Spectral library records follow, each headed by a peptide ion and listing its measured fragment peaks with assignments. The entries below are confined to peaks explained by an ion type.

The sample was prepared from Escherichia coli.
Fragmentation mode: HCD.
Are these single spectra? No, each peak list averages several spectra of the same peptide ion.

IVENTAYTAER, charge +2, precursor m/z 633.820
```
102.0553 ... 14 [imm E]
136.0757 ... 11 [imm Y]
155.0814 ... 9 [int(TA-H2O)]
173.0925 ... 10 [int(TA)]
175.1193 ... 34 [y1]
183.0765 ... 13 [int(AE-H2O)]
185.1651 ... 100 [a2]
201.0872 ... 14 [int(AE)]
201.1230 ... 21 [int(VE-CO)]
213.1599 ... 49 [b2]
216.0979 ... 7 [int(NT)]
229.1184 ... 11 [int(VE)]
244.0929 ... 6 [int(EN)]
342.2028 ... 6 [b3]
375.1989 ... 7 [y3]
476.2461 ... 18 [y4]
639.3088 ... 30 [y5]
710.3471 ... 29 [y6]
811.3934 ... 20 [y7]
908.4162 ... 7 [y8-NH3]
925.4371 ... 33 [y8]
1036.4690 ... 11 [y9-H2O]
1037.4583 ... 17 [y9-NH3]
1054.4803 ... 74 [y9]
1153.5476 ... 10 [y10]
```
Confidence: confident, 99%

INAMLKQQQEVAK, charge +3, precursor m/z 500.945
```
104.0536 ... 11 [imm M]
129.1029 ... 100 [y1-H2O]
130.0869 ... 31 [y1-NH3]
147.1134 ... 51 [y1]
200.1402 ... 10 [a2]
201.1241 ... 6 [y2-NH3]
211.1085 ... 7 [b2-NH3]
218.1507 ... 30 [y2]
228.1352 ... 19 [b2]
299.1724 ... 6 [b3]
317.1283 ... 10 [int(NAM)]
317.2192 ... 6 [y3]
446.2638 ... 4 [y4]
479.7724 ... 10 [y8²⁺]
536.3131 ... 11 [y9²⁺]
574.3218 ... 5 [y5]
601.8328 ... 7 [y10²⁺]
637.3525 ... 14 [y11²⁺]
685.8609 ... 7 [y12-NH3²⁺]
694.3733 ... 15 [y12²⁺]
702.3803 ... 7 [y6]
813.4141 ... 9 [y7-NH3]
830.4396 ... 16 [y7]
958.5362 ... 12 [y8]
1071.6218 ... 6 [y9]
```
Confidence: confident, 99%

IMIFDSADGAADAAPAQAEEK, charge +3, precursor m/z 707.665
```
147.1125 ... 11 [y1]
159.0764 ... 8 [int(SA)]
173.0557 ... 2 [int(DG)]
217.1367 ... 46 [a2]
233.1649 ... 5 [int(IF-CO)]
245.1315 ... 43 [b2]
258.1440 ... 5 [y2-H2O]
261.1572 ... 4 [int(IF)]
263.1011 ... 2 [int(FD)]
276.1549 ... 9 [y2]
297.1556 ... 16 [int(PAQ)]
358.2149 ... 11 [b3]
376.1858 ... 2 [int(IFD)]
386.6947 ... 7 [y7²⁺]
387.1891 ... 7 [y3-H2O]
405.1973 ... 3 [y3]
476.2346 ... 10 [y4]
586.2834 ... 5 [y12²⁺]
587.2709 ... 7 [y5-NH3]
604.2918 ... 8 [y5]
620.3060 ... 3 [b5]
626.2793 ... 6 [int(PAQAEE)]
675.3315 ... 12 [y6]
772.3821 ... 100 [y7]
843.4200 ... 22 [y8]
914.4549 ... 12 [y9]
950.4232 ... 10 [b9]
1021.4650 ... 6 [b10]
1029.4899 ... 11 [y10]
1100.5234 ... 7 [y11]
1207.5316 ... 3 [b12]
```
Confidence: confident, 99%